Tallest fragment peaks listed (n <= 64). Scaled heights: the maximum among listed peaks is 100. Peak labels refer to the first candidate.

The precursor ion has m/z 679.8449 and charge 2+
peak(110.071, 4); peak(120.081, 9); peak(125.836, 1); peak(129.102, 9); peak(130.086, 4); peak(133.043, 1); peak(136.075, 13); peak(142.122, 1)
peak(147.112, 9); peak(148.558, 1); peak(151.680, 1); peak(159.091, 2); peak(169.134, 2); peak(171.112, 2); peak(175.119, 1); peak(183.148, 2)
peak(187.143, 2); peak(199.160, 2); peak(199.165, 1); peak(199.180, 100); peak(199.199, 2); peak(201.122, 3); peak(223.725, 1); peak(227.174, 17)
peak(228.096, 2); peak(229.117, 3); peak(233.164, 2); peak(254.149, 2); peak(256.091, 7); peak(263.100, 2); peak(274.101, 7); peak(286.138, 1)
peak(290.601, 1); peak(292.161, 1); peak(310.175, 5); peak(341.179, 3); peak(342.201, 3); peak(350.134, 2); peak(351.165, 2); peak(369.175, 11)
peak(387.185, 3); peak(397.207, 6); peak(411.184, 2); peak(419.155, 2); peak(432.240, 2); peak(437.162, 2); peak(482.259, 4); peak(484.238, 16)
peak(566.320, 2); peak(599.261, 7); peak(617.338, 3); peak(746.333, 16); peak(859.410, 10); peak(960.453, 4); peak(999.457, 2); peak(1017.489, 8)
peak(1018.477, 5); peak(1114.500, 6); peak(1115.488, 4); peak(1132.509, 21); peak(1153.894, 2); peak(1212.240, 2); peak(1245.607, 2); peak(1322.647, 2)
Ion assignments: {"147.112": "y1", "310.175": "y2", "397.207": "y3", "484.238": "y4", "599.261": "y5", "746.333": "y6", "859.410": "y7", "1017.489": "y9", "1132.509": "y10", "227.174": "b2", "342.201": "b3", "129.102": "y1-H2O", "130.086": "y1-NH3", "1114.500": "y10-H2O", "1115.488": "y10-NH3", "482.259": "b5-H2O", "199.180": "a2", "201.122": "int(ID-CO)", "229.117": "int(ID)", "256.091": "int(DGT-H2O)", "263.100": "int(FD)", "274.101": "int(DGT)", "286.138": "int(IDG)", "350.134": "int(FDS)", "387.185": "int(IDGT)", "437.162": "int(FDSS)", "120.081": "imm(F)", "136.075": "imm(Y)"}
Ranking:
* LIDGTIFDSSYK - very high
Modified residues: none | Calculated mass: 1357.6765 Da | Matched intensity: 78% | Bonds covered: 9 of 11 | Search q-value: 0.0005 | Neutral mass: 1357.675 Da

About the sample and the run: Protease: trypsin. Spectra were acquired by HCD fragmentation; the instrument was Q Exactive.